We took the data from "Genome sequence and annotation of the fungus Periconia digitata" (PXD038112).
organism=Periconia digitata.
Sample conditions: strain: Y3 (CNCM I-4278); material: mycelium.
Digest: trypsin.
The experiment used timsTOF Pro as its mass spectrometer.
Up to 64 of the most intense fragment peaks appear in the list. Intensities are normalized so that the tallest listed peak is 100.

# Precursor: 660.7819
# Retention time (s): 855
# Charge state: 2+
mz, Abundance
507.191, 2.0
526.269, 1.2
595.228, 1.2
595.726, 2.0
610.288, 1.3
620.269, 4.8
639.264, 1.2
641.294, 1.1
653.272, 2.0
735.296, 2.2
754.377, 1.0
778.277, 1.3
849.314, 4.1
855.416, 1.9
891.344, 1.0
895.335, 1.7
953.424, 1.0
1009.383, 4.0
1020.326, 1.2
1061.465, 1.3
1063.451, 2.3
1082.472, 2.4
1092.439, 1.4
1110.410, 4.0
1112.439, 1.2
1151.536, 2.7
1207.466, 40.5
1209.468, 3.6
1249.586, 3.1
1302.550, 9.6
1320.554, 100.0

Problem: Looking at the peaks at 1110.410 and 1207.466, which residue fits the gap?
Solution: Gap of 97.056 observed, consistent with residue mass 97.053 for proline (P).

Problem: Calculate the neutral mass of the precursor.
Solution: 1319.549 Da [(m/z − 1.00728) × 2].

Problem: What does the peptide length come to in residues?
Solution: It contains 11 residues.

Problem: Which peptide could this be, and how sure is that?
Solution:
  IPTNC[Carbamidomethyl]DLC[Carbamidomethyl]GDR | firm, 99%

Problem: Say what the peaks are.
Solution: 507.191 y4, 595.228 y10-H2O++, 595.726 y10-NH3++, 620.269 y5, 735.296 y6, 895.335 y7, 1009.383 y8, 1110.410 y9, 1207.466 y10, 1320.554 prec